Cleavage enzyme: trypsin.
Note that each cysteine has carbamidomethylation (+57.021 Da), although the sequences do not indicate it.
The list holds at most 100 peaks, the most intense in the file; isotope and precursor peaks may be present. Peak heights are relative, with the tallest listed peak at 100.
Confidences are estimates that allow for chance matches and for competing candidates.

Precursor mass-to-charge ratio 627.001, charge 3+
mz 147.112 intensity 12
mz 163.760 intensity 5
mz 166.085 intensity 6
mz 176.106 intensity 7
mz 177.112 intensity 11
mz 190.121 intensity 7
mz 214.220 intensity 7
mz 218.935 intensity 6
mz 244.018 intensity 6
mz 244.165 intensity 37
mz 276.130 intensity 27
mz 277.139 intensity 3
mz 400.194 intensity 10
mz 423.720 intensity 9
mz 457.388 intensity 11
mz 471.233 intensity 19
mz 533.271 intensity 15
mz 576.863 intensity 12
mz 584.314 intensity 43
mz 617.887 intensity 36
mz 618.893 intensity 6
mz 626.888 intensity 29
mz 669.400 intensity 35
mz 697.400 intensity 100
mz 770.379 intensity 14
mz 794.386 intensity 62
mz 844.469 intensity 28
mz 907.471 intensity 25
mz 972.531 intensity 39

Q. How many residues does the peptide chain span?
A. It has 16 residues.

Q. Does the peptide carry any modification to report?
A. Modifications to report: none.

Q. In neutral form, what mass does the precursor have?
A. 1877.981 Da, from (m/z − 1.00728) × 3.

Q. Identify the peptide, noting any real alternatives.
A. RDQALLFQIFNSAMPK (almost certain)

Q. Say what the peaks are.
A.
y1 +K 147.112
y2 +P 244.165
y5 +SAM 533.271
y7 +FN 794.386
y8 +I 907.471
b3 +RDQ 400.194
b4 +A 471.233
b5 +L 584.314
b6 +L 697.400
b7 +F 844.469
b8 +Q 972.531
a6 669.400

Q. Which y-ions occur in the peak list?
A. y1, y2, y5, y7 and y8.

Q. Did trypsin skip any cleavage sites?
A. The missed-cleavage count is 1, with no cut after R1.

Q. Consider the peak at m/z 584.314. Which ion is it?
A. At m/z 584.314 the ion is b5, which denotes the first 5 residues (RDQAL), charge 1+.

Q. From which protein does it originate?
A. AT1G06500 protein (At1g06500, Q8VY54), residues 113 to 128 (shared; other genes: 2).